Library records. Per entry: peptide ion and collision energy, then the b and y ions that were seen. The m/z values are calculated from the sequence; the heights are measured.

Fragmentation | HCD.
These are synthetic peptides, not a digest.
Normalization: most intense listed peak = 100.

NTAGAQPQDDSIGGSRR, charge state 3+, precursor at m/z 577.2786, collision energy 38
BEGIN PEAKS
Mz=175.12 ab=17.2 assignment=y1+
Mz=216.10 ab=32.7 assignment=b2+
Mz=266.65 ab=0.9 assignment=y5++
Mz=287.14 ab=3.2 assignment=b3+
Mz=323.19 ab=1.7 assignment=y6++
Mz=331.22 ab=0.7 assignment=y2+
Mz=344.16 ab=2.8 assignment=b4+
Mz=366.71 ab=26.6 assignment=y7++
Mz=424.22 ab=30.7 assignment=y8++
Mz=475.27 ab=0.9 assignment=y4+
Mz=481.74 ab=5.5 assignment=y9++
Mz=532.30 ab=6.1 assignment=y5+
Mz=545.77 ab=5.3 assignment=y10++
Mz=594.29 ab=100.0 assignment=y11++
Mz=640.30 ab=1.8 assignment=b7+
Mz=645.38 ab=1.7 assignment=y6+
Mz=658.32 ab=5.5 assignment=y12++
Mz=693.84 ab=10.8 assignment=y13++
Mz=722.35 ab=51.9 assignment=y14++
Mz=732.41 ab=21.0 assignment=y7+
Mz=757.87 ab=52.8 assignment=y15++
Mz=808.39 ab=2.0 assignment=y16++
Mz=847.44 ab=10.0 assignment=y8+
Mz=962.47 ab=2.5 assignment=y9+
Mz=1090.52 ab=0.7 assignment=y10+
Mz=1187.58 ab=5.1 assignment=y11+
END PEAKS

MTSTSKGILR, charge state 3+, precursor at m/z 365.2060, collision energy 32
BEGIN PEAKS
Mz=175.12 ab=33.4 assignment=y1+
Mz=233.10 ab=4.3 assignment=b2+
Mz=288.20 ab=13.5 assignment=y2+
Mz=293.71 ab=8.3 assignment=y5++
Mz=320.13 ab=0.5 assignment=b3+
Mz=337.22 ab=12.4 assignment=y6++
Mz=387.75 ab=14.5 assignment=y7++
Mz=401.29 ab=8.2 assignment=y3+
Mz=431.26 ab=20.6 assignment=y8++
Mz=458.31 ab=100.0 assignment=y4+
Mz=460.25 ab=0.5 assignment=b9++
Mz=481.79 ab=12.0 assignment=y9++
Mz=586.40 ab=31.2 assignment=y5+
Mz=673.44 ab=52.0 assignment=y6+
Mz=774.48 ab=23.0 assignment=y7+
Mz=861.52 ab=5.3 assignment=y8+
END PEAKS

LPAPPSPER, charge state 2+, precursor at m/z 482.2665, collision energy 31
BEGIN PEAKS
Mz=175.12 ab=2.0 assignment=y1+
Mz=211.14 ab=13.6 assignment=b2+
Mz=244.63 ab=0.2 assignment=y4++
Mz=282.18 ab=6.5 assignment=b3+
Mz=293.15 ab=5.0 assignment=y5++
Mz=341.68 ab=100.0 assignment=y6++
Mz=377.20 ab=1.7 assignment=y7++
Mz=379.23 ab=1.3 assignment=b4+
Mz=401.21 ab=1.5 assignment=y3+
Mz=425.72 ab=8.5 assignment=y8++
Mz=488.25 ab=2.1 assignment=y4+
Mz=585.30 ab=25.4 assignment=y5+
Mz=682.35 ab=37.5 assignment=y6+
Mz=753.39 ab=25.4 assignment=y7+
Mz=789.41 ab=0.2 assignment=b8+
Mz=850.44 ab=6.4 assignment=y8+
END PEAKS

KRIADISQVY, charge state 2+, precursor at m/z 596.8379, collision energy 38
BEGIN PEAKS
Mz=182.08 ab=89.5 assignment=y1+
Mz=281.15 ab=26.9 assignment=y2+
Mz=285.20 ab=7.3 assignment=b2+
Mz=292.68 ab=22.2 assignment=b5++
Mz=349.22 ab=18.7 assignment=b6++
Mz=392.74 ab=15.7 assignment=b7++
Mz=398.29 ab=2.6 assignment=b3+
Mz=409.21 ab=0.9 assignment=y3+
Mz=456.77 ab=21.5 assignment=b8++
Mz=469.32 ab=9.1 assignment=b4+
Mz=584.35 ab=100.0 assignment=b5+
Mz=697.44 ab=25.6 assignment=b6+
Mz=784.47 ab=24.9 assignment=b7+
Mz=912.53 ab=65.0 assignment=b8+
Mz=1011.59 ab=4.6 assignment=b9+
END PEAKS

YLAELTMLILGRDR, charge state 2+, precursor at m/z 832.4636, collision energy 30
BEGIN PEAKS
Mz=175.12 ab=100.0 assignment=y1+
Mz=277.15 ab=45.6 assignment=b2+
Mz=290.15 ab=9.1 assignment=y2+
Mz=348.19 ab=23.1 assignment=b3+
Mz=477.23 ab=22.9 assignment=b4+
Mz=503.27 ab=10.1 assignment=y4+
Mz=537.81 ab=7.6 assignment=y9++
Mz=590.32 ab=4.9 assignment=b5+
Mz=594.35 ab=44.2 assignment=y10++
Mz=616.35 ab=12.5 assignment=y5+
Mz=658.87 ab=9.7 assignment=y11++
Mz=691.37 ab=6.8 assignment=b6+
Mz=694.39 ab=26.4 assignment=y12++
Mz=729.44 ab=9.5 assignment=y6+
Mz=750.93 ab=16.4 assignment=y13++
Mz=822.41 ab=5.7 assignment=b7+
Mz=842.52 ab=9.9 assignment=y7+
Mz=935.49 ab=8.3 assignment=b8+
Mz=973.56 ab=10.2 assignment=y8+
Mz=1048.57 ab=5.2 assignment=b9+
Mz=1074.61 ab=15.3 assignment=y9+
Mz=1316.74 ab=5.2 assignment=y11+
Mz=1489.81 ab=56.0 assignment=b13+
END PEAKS

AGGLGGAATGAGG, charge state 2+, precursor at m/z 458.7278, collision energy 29
BEGIN PEAKS
Mz=129.07 ab=18.2 assignment=b2+
Mz=133.06 ab=100.0 assignment=y2+
Mz=186.09 ab=17.0 assignment=b3+
Mz=204.10 ab=14.0 assignment=y3+
Mz=261.12 ab=10.6 assignment=y4+
Mz=299.17 ab=7.9 assignment=b4+
Mz=356.19 ab=5.6 assignment=b5+
Mz=362.17 ab=15.0 assignment=y5+
Mz=413.21 ab=5.3 assignment=b6+
Mz=433.20 ab=7.5 assignment=y6+
Mz=484.25 ab=11.0 assignment=b7+
Mz=555.29 ab=5.7 assignment=b8+
Mz=618.28 ab=2.1 assignment=y9+
Mz=656.34 ab=5.0 assignment=b9+
Mz=713.36 ab=21.5 assignment=b10+
Mz=784.39 ab=6.6 assignment=b11+
END PEAKS

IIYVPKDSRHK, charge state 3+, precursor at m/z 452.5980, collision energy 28
BEGIN PEAKS
Mz=147.11 ab=2.6 assignment=y1+
Mz=227.18 ab=11.7 assignment=b2+
Mz=264.16 ab=4.4 assignment=y4++
Mz=284.17 ab=0.7 assignment=y2+
Mz=385.72 ab=2.1 assignment=y6++
Mz=390.24 ab=2.5 assignment=b3+
Mz=415.24 ab=0.6 assignment=b7++
Mz=434.24 ab=100.0 assignment=y7++
Mz=483.78 ab=13.0 assignment=y8++
Mz=527.30 ab=5.2 assignment=y4+
Mz=565.31 ab=59.2 assignment=y9++
Mz=586.36 ab=0.3 assignment=b5+
Mz=605.34 ab=0.6 assignment=b10++
Mz=621.85 ab=26.2 assignment=y10++
Mz=642.33 ab=8.2 assignment=y5+
Mz=770.43 ab=3.2 assignment=y6+
Mz=829.48 ab=1.1 assignment=b7+
Mz=867.48 ab=30.6 assignment=y7+
Mz=966.55 ab=0.9 assignment=y8+
END PEAKS

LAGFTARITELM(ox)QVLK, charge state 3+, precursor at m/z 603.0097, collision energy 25
BEGIN PEAKS
Mz=147.11 ab=1.7 assignment=y1+
Mz=185.13 ab=18.5 assignment=b2+
Mz=242.15 ab=3.9 assignment=b3+
Mz=260.20 ab=0.8 assignment=y2+
Mz=359.27 ab=0.4 assignment=y3+
Mz=374.23 ab=0.6 assignment=y6++
Mz=389.22 ab=1.7 assignment=b4+
Mz=489.27 ab=0.5 assignment=y8++
Mz=587.33 ab=0.6 assignment=b11++
Mz=623.86 ab=0.7 assignment=y10++
Mz=634.36 ab=0.7 assignment=y5+
Mz=659.38 ab=5.2 assignment=y11++
Mz=709.91 ab=19.7 assignment=y12++
Mz=747.44 ab=1.4 assignment=y6+
Mz=774.42 ab=1.6 assignment=b14++
Mz=783.44 ab=7.3 assignment=y13++
Mz=811.95 ab=100.0 assignment=y14++
Mz=847.47 ab=38.1 assignment=y15++
Mz=876.49 ab=1.3 assignment=y7+
Mz=977.53 ab=0.7 assignment=y8+
END PEAKS

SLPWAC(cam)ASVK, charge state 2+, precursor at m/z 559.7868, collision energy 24
BEGIN PEAKS
Mz=147.11 ab=0.6 assignment=y1+
Mz=201.12 ab=4.1 assignment=b2+
Mz=298.18 ab=0.2 assignment=b3+
Mz=404.25 ab=0.2 assignment=y4+
Mz=411.20 ab=0.2 assignment=y7++
Mz=459.73 ab=100.0 assignment=y8++
Mz=516.27 ab=0.2 assignment=y9++
Mz=564.28 ab=0.9 assignment=y5+
Mz=635.32 ab=4.8 assignment=y6+
Mz=821.40 ab=3.4 assignment=y7+
Mz=918.45 ab=14.5 assignment=y8+
END PEAKS

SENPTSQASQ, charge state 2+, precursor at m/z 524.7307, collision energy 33
BEGIN PEAKS
Mz=147.08 ab=100.0 assignment=y1+
Mz=217.08 ab=66.2 assignment=b2+
Mz=234.11 ab=67.2 assignment=y2+
Mz=305.15 ab=5.4 assignment=y3+
Mz=331.12 ab=23.3 assignment=b3+
Mz=718.34 ab=9.5 assignment=y7+
Mz=744.32 ab=5.2 assignment=b7+
Mz=815.35 ab=5.9 assignment=b8+
END PEAKS

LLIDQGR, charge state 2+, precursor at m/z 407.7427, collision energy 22
BEGIN PEAKS
Mz=175.12 ab=0.4 assignment=y1+
Mz=227.18 ab=32.9 assignment=b2+
Mz=232.14 ab=1.3 assignment=y2+
Mz=294.66 ab=6.8 assignment=y5++
Mz=340.26 ab=1.5 assignment=b3+
Mz=351.20 ab=3.5 assignment=y6++
Mz=360.20 ab=9.2 assignment=y3+
Mz=455.29 ab=0.6 assignment=b4+
Mz=475.23 ab=26.2 assignment=y4+
Mz=588.31 ab=100.0 assignment=y5+
Mz=701.39 ab=14.4 assignment=y6+
END PEAKS

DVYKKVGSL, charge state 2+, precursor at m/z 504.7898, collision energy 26
BEGIN PEAKS
Mz=132.10 ab=4.5 assignment=y1+
Mz=215.10 ab=32.4 assignment=b2+
Mz=219.13 ab=6.8 assignment=y2+
Mz=276.16 ab=3.7 assignment=y3+
Mz=316.21 ab=0.8 assignment=y6++
Mz=367.22 ab=0.5 assignment=b6++
Mz=375.22 ab=2.4 assignment=y4+
Mz=378.17 ab=4.1 assignment=b3+
Mz=395.73 ab=0.6 assignment=b7++
Mz=397.74 ab=100.0 assignment=y7++
Mz=439.24 ab=3.6 assignment=b8++
Mz=447.28 ab=36.8 assignment=y8++
Mz=503.32 ab=27.2 assignment=y5+
Mz=506.26 ab=1.2 assignment=b4+
Mz=631.41 ab=36.8 assignment=y6+
Mz=634.36 ab=3.8 assignment=b5+
Mz=733.42 ab=5.9 assignment=b6+
Mz=790.45 ab=4.2 assignment=b7+
Mz=794.48 ab=63.5 assignment=y7+
Mz=877.48 ab=1.6 assignment=b8+
END PEAKS

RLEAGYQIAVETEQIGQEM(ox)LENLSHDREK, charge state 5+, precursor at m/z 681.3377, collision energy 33
BEGIN PEAKS
Mz=147.11 ab=5.2 assignment=y1+
Mz=345.68 ab=12.8 assignment=b6++
Mz=399.24 ab=6.0 assignment=b3+
Mz=409.71 ab=22.0 assignment=b7++
Mz=432.26 ab=10.8 assignment=y3+
Mz=442.73 ab=2.3 assignment=y7++
Mz=466.25 ab=20.6 assignment=b8++
Mz=470.27 ab=9.9 assignment=b4+
Mz=499.75 ab=2.4 assignment=y8++
Mz=501.77 ab=18.0 assignment=b9++
Mz=527.29 ab=67.5 assignment=b5+
Mz=547.28 ab=9.5 assignment=y4+
Mz=551.31 ab=6.0 assignment=b10++
Mz=564.28 ab=6.1 assignment=y9++
Mz=620.82 ab=6.9 assignment=y10++
Mz=666.35 ab=5.4 assignment=b12++
Mz=684.34 ab=6.8 assignment=y5+
Mz=690.36 ab=45.6 assignment=b6+
Mz=694.34 ab=12.1 assignment=y11++
Mz=725.01 ab=2.7 assignment=y18+++
Mz=758.86 ab=19.3 assignment=y12++
Mz=771.37 ab=14.9 assignment=y6+
Mz=818.42 ab=100.0 assignment=b7+
Mz=822.89 ab=11.2 assignment=y13++
Mz=851.40 ab=84.6 assignment=y14++
Mz=884.46 ab=6.9 assignment=y7+
Mz=907.94 ab=32.7 assignment=y15++
Mz=931.50 ab=21.9 assignment=b8+
Mz=971.97 ab=11.2 assignment=y16++
Mz=998.50 ab=8.8 assignment=y8+
Mz=1002.54 ab=19.6 assignment=b9+
Mz=1036.49 ab=8.5 assignment=y17++
Mz=1087.01 ab=13.4 assignment=y18++
Mz=1101.61 ab=9.0 assignment=b10+
Mz=1127.54 ab=5.0 assignment=y9+
Mz=1151.53 ab=9.3 assignment=y19++
Mz=1230.65 ab=3.5 assignment=b11+
Mz=1240.63 ab=2.8 assignment=y10+
END PEAKS

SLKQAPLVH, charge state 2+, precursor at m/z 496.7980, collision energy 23
BEGIN PEAKS
Mz=156.08 ab=99.1 assignment=y1+
Mz=201.12 ab=12.9 assignment=b2+
Mz=255.15 ab=11.4 assignment=y2+
Mz=329.22 ab=9.8 assignment=b3+
Mz=396.74 ab=100.0 assignment=y7++
Mz=453.28 ab=5.9 assignment=y8++
Mz=457.28 ab=15.6 assignment=b4+
Mz=465.28 ab=31.9 assignment=y4+
Mz=528.31 ab=19.3 assignment=b5+
Mz=536.32 ab=38.0 assignment=y5+
Mz=664.38 ab=48.8 assignment=y6+
Mz=738.45 ab=14.3 assignment=b7+
Mz=792.47 ab=25.1 assignment=y7+
Mz=837.52 ab=58.3 assignment=b8+
END PEAKS